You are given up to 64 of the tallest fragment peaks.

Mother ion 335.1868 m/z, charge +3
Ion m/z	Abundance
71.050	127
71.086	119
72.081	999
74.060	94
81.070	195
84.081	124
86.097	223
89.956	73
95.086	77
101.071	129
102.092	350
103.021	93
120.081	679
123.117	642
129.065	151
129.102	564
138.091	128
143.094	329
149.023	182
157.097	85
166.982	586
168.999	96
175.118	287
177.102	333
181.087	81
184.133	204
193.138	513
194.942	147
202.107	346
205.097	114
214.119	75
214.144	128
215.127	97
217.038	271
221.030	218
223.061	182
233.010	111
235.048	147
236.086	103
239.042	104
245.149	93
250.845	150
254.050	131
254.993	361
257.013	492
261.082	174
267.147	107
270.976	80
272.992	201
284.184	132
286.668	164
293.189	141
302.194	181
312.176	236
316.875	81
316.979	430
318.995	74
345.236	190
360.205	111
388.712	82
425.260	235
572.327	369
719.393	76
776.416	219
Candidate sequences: {"AGVGFFIHR": "confident, 99%"}
Elemental formula: C48H70N14O10 | Monoisotopic mass: 1002.5399 Da | Explained intensity: 30% | Cleavages seen: 7 of 8 | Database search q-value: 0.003 | From protein: Ephrin type-A receptor 2 (EPHA2, P29317) | Residues: 552-560 | Order taken from the database: A1-G2
Labelled peaks: 72.08 = immonium V | 86.10 = immonium L/I | 101.07 = a2+ | 120.08 = immonium F | 129.07 = b2+ | 175.12 = y1+ | 214.12 = int GVG | 267.15 = b4-H2O+ | 286.67 = y4++ | 312.18 = y2+ | 360.21 = y5++ | 388.71 = y6++ | 425.26 = y3+ | 572.33 = y4+ | 719.39 = y5+ | 776.42 = y6+

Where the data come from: The sample was obtained from Homo sapiens. The sample: material: kidney tumour tissue; clinical group: renal cell carcinoma; extract: HLA class I immunopeptides (W6/32 immunoprecipitation); fraction: 4. Digestion protocol: none (no protease). The data come from Q Exactive HF.